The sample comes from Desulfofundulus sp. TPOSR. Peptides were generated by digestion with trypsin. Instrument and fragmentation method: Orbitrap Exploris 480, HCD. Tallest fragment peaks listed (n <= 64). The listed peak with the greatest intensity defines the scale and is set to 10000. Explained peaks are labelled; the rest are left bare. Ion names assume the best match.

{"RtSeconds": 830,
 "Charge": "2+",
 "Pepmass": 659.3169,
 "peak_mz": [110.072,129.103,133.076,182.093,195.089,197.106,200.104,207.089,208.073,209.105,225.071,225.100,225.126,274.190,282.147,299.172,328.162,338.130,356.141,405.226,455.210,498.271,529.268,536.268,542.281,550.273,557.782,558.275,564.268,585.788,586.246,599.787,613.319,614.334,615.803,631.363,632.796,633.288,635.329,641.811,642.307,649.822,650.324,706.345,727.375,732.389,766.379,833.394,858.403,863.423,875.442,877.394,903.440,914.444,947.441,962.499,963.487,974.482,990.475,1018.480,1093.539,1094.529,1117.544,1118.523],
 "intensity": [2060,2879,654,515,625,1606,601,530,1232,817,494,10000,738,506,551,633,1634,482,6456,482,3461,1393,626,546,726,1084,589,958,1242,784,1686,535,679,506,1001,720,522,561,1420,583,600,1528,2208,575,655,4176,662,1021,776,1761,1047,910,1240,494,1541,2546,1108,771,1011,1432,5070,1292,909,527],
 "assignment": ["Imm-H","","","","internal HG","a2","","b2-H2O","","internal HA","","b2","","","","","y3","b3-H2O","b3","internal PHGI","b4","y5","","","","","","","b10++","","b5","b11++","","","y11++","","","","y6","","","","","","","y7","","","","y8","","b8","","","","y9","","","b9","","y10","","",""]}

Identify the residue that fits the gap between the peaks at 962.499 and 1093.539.
Delta = 131.040; match: methionine (M) (residue mass 131.040).

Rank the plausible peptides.
  SHMVMPHGIHAT (very strong, 99%)

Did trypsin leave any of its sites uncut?
The peptide contains none.

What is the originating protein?
Carbon monoxide dehydrogenase (cooS, A0A6N7IVE0, Desulfofundulus thermobenzoicus), residues 201 to 212; the same sequence is also encoded elsewhere (other genes: 1).